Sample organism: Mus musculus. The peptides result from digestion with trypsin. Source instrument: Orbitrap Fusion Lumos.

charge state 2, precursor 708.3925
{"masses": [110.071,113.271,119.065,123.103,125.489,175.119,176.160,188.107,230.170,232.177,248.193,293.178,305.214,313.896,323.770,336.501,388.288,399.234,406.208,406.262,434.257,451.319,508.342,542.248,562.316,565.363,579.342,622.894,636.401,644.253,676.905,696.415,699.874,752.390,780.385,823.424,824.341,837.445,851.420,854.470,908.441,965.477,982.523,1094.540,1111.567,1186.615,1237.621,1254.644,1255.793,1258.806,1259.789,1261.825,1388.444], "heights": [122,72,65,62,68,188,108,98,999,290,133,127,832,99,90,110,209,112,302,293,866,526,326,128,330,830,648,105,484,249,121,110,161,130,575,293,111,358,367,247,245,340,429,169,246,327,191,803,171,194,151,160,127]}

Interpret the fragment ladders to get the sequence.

The precursor ion (m/z 708.3925, charge 2+) has a neutral mass of 1414.770 Da.

From a start of water plus a proton (19.018), the y ions read from the C-terminal end:
y1 451.319: +432.301 = K(+304.21)
y2 508.342: +57.023 = G
y3 565.363: +57.021 = G
y4 636.401: +71.038 = A
y 854.470: +218.069 = tentatively A + M(+15.99), or M + S, order unknown
y 982.523: +128.053 = Q
Remaining mass between the last y ion and MH+: 433.25 = E with the terminal +304.21

b fragments, read from the N-terminus, starting with one proton (1.007):
b1 434.257: +433.250 = E with the terminal +304.21
b2 562.316: +128.059 = Q
b 780.385: +218.069 = tentatively A + M(+15.99), or M + S, order unknown
b 851.420: +71.035 = A
b 908.441: +57.021 = G
Subtract the last b ion from the whole peptide (MH+, less water): 489.33 = tentatively G + K(+304.21), order unknown

What the steps support is (+304.21)-EQ[gap 218.069]AGGK(+304.21); they leave the rest open.

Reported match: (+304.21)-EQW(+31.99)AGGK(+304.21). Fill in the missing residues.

W(+31.99) accounts for the 218.069 gap (calc. 218.069).
Peptide mass: 1414.770 Da (calculated).

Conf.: 90%
Assigned peaks:
ion	m/z
y1	451.319
y2	508.342
y3	565.363
y4	636.401
y5	854.470
y6	982.523
b1	434.257
b2	562.316
b3	780.385
b4	851.420
b5	908.441
y5-NH3	837.445
a1	406.262
a3	752.390
a4	823.424
precursor-NH3++	699.874
cleaved tag	305.214